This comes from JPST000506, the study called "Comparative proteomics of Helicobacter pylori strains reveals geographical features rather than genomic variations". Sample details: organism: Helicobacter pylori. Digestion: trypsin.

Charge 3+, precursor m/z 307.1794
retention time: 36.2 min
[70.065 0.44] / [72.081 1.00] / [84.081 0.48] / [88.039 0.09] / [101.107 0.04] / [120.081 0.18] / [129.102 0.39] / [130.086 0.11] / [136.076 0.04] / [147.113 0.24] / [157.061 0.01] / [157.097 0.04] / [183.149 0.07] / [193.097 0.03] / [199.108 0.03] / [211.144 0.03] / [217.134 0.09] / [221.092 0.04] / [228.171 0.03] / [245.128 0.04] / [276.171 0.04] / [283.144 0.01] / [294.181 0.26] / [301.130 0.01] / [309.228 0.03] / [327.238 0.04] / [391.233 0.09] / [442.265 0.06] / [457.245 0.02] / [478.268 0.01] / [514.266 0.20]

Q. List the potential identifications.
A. KVVDSPFK
Estimated confidence: 99%

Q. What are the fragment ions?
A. {"70.065": "immonium P", "72.081": "immonium V", "84.081": "immonium K-NH3", "88.039": "immonium D", "101.107": "a1+", "120.081": "immonium F", "129.102": "y1-H2O+", "130.086": "y1-NH3+", "147.113": "y1+", "211.144": "b2-NH3+", "217.134": "PF-CO internal", "228.171": "b2+", "245.128": "PF internal", "276.171": "y2-H2O+", "294.181": "y2+", "309.228": "b3-H2O+", "327.238": "b3+", "391.233": "y3+", "442.265": "b4+", "478.268": "y4+"}